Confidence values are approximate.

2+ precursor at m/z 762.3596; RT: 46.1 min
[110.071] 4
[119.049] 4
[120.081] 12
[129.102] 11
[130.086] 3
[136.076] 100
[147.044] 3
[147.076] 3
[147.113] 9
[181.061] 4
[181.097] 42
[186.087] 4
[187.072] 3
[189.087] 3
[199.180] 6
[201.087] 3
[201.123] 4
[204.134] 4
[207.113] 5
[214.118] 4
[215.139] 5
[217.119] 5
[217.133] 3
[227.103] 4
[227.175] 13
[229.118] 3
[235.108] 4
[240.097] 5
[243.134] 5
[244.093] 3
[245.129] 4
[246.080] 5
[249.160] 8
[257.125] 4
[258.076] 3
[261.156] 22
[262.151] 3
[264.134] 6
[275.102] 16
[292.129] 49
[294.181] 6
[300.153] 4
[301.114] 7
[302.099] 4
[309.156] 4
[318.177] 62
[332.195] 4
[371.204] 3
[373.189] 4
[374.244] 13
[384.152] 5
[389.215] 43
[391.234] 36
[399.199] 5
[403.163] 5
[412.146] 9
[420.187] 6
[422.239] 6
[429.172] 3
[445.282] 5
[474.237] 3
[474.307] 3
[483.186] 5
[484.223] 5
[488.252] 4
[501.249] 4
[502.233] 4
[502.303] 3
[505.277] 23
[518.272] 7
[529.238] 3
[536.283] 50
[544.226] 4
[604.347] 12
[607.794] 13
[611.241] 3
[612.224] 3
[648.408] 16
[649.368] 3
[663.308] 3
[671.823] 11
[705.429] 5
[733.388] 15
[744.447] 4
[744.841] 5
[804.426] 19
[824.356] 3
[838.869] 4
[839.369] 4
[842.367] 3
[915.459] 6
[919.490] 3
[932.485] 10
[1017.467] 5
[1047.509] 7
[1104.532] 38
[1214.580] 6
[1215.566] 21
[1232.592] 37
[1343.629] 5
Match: YQQGDQAEVNPFK - 99%
Mods: none
Molecular formula: C67H98N18O23
Monoisotopic mass: 1522.7052 Da
Precursor error: -0.4 ppm
Intensity explained: 52%
Cleavages seen: 11 of 12
Organism: Caenorhabditis elegans
Precursor neutral mass: 1522.705 Da
Specificity: one end was not made by the enzyme
Stretches of unproven order: Y1-Q2
Peak annotations:
120.081: imm. F
129.102: y1-H2O+
130.086: y1-NH3+
136.076: imm. Y
147.113: y1+
186.087: internal QG
201.087: internal AE
201.123: internal EV-CO
214.118: internal VN
217.133: internal PF-CO
229.118: internal EV
244.093: internal DQ
245.129: internal PF
257.125: internal QQ
264.134: a2+
275.102: b2-NH3+
292.129: b2+
294.181: y2+
300.153: internal AEV
301.114: internal QGD
391.234: y3+
403.163: b3-NH3+
420.187: b3+
429.172: internal QQGD
488.252: y4-NH3+
505.277: y4+
604.347: y5+
607.794: y11-H2O++
671.823: y12-H2O++
733.388: y6+
804.426: y7+
915.459: y8-NH3+
932.485: y8+
1047.509: y9+
1104.532: y10+
1214.580: y11-H2O+
1215.566: y11-NH3+
1232.592: y11+
1343.629: y12-NH3+

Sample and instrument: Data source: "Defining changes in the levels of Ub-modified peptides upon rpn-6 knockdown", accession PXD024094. The sample originates from Caenorhabditis elegans. Experimental condition: material: whole worms; genotype: wild type; time: day 5 of adulthood; extract: diGly (K-ε-GG) peptide enrichment; treatment: vector RNAi (control). The digest was prepared with trypsin. Fragmentation by HCD; spectra measured on Q Exactive HF.